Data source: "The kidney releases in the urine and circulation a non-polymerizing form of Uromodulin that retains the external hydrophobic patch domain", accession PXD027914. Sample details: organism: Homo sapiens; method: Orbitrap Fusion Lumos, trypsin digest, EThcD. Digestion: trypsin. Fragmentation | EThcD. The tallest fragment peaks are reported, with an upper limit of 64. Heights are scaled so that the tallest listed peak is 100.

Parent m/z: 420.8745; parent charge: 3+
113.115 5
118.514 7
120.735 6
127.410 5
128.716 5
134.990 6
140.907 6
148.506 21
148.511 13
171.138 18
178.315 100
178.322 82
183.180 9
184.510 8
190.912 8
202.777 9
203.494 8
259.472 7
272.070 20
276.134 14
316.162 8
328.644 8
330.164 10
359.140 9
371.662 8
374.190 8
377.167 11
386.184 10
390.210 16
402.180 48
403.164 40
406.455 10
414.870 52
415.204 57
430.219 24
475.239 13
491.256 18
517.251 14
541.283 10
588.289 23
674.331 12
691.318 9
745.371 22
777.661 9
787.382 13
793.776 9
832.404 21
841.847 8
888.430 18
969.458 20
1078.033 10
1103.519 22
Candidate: FQHSAAQTSQR, near certain
Modified residues: none
Theoretical neutral mass: 1259.6007 Da
Precursor error: +0.8 ppm
Intensity explained: 42%
Bonds covered: 8 of 10
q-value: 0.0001
Annotated peaks:
b2: 276.134
c6²⁺: 330.164
z3: 374.190
b7-NH3²⁺: 377.167
y3: 390.210
p-H2O³⁺: 414.870
p-H2O³⁺ 13C: 415.204
c3: 430.219
z4: 475.239
y4: 491.256
c4: 517.251
c5: 588.289
z6: 674.331
z7: 745.371
c7: 787.382
z8: 832.404
c8: 888.430
z9: 969.458
c10: 1103.519